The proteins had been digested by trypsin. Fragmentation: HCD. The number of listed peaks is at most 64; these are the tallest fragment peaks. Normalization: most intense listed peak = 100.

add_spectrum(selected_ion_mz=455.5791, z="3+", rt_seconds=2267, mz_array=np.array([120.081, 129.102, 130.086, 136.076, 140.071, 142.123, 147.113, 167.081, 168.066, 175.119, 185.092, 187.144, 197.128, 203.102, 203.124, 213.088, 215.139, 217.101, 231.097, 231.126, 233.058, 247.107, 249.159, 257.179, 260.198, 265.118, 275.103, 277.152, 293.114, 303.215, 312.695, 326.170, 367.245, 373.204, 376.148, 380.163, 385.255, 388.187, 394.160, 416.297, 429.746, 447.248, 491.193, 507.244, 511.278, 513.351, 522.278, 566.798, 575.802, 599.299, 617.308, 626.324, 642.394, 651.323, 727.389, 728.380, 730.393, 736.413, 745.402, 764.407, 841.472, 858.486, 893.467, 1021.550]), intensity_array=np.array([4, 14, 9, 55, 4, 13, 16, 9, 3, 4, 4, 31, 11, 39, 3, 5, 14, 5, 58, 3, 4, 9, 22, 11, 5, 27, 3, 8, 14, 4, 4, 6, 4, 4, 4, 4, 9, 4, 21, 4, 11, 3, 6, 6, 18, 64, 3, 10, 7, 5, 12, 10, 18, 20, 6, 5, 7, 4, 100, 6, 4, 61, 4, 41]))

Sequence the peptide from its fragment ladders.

The precursor ion (m/z 455.5791, charge 3+) has a neutral mass of 1363.715 Da.

y series, read from the C-terminus, starting from water plus a proton (19.018):
y1 147.113: +128.095 = K
y2 303.215: +156.102 = R
y3 416.297: +113.082 = L/I
y4 513.351: +97.054 = P
y5 642.394: +129.043 = E
y6 745.402: +103.008 = C
y7 858.486: +113.084 = L/I
y8 1021.550: +163.064 = Y
Difference between MH+ and the last y ion: 343.17 = a gap, not read here

For the b series, read from the N-terminus and start from a proton (1.007):
b2 215.139: +214.132 = a gap that may be L/I + T (this step gives no order)
b4 507.244: +292.105 = a gap that may be E + Y (this step gives no order)

The complement of y 1021.550 lies 129.04 from b 215.139: E

Together the steps give [214.132]EYLCEPLRK, with each open stretch written as its mass. Mass does not tell L from I, so L stands for either.

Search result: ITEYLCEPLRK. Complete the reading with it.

Gap 214.132 -> IT (214.132)
Peptide mass: 1363.717 Da (calculated).

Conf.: 0.99
Annotated peaks: 147.11 = y1 | 303.22 = y2 | 416.30 = y3 | 513.35 = y4 | 257.18 = y4++ | 642.39 = y5 | 745.40 = y6 | 373.20 = y6++ | 858.49 = y7 | 429.75 = y7++ | 1021.55 = y8 | 511.28 = y8++ | 575.80 = y9++ | 626.32 = y10++ | 215.14 = b2 | 507.24 = b4 | 129.10 = y1-H2O | 130.09 = y1-NH3 | 312.70 = y5-H2O++ | 727.39 = y6-H2O | 728.38 = y6-NH3 | 566.80 = y9-H2O++ | 197.13 = b2-H2O | 326.17 = b3-H2O | 187.14 = a2 | 203.10 = int(TE-CO) | 213.09 = int(TE-H2O) | 217.10 = int(LC) | 231.10 = int(TE) | 233.06 = int(CE) | 249.16 = int(YL-CO) | 265.12 = int(EY-CO) | 275.10 = int(EY-H2O) | 277.15 = int(YL) | 293.11 = int(EY) | 367.25 = int(PLR) | 376.15 = int(TEY-H2O) | 380.16 = int(YLC) | 394.16 = int(TEY) | 136.08 = imm Y